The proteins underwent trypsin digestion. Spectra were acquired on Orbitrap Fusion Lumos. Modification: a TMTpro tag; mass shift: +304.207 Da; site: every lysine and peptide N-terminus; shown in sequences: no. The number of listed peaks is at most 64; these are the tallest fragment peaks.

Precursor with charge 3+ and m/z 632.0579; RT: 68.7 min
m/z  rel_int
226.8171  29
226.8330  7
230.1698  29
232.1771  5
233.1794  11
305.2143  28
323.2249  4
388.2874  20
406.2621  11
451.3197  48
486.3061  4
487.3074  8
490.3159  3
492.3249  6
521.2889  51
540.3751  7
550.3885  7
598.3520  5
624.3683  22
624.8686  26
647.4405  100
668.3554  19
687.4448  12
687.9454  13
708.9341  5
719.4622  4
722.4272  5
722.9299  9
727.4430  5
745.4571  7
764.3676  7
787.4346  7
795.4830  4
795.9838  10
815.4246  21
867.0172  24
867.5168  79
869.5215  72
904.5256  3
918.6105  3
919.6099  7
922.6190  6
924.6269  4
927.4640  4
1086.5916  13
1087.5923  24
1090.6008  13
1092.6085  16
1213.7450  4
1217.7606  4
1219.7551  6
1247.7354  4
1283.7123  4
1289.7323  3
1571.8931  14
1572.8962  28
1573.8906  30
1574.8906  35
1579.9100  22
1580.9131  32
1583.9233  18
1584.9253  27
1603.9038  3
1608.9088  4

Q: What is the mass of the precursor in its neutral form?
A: Subtract 1.00728 from the m/z and multiply the result by 3: 1893.152 Da.

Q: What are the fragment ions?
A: 451.3197 = y1 +K | 550.3885 = y2 +V | 647.4405 = y3 +P | 540.3751 = y4^2 +K | 687.4448 = y6^2 +FF | 406.2621 = b1 +T | 521.2889 = b2 +D | 668.3554 = b3 +F | 815.4246 = b4 +F | 1247.7354 = b5 +K | 624.3683 = b5^2 | 722.4272 = b7^2 +PV | 787.4346 = a4 | 727.4430 = FFK internal | 305.2143 = cleaved tag | 624.8686 = b5^2+i | 687.9454 = y6^2+i | 722.9299 = b7^2+i

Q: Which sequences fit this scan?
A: TDFFKPVK
Certainty: confident, 99%
Other contenders: none

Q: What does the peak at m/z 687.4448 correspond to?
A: The m/z 687.4448 peak is y6^2, meaning the last 6 residues (FFKPVK), charge 2+.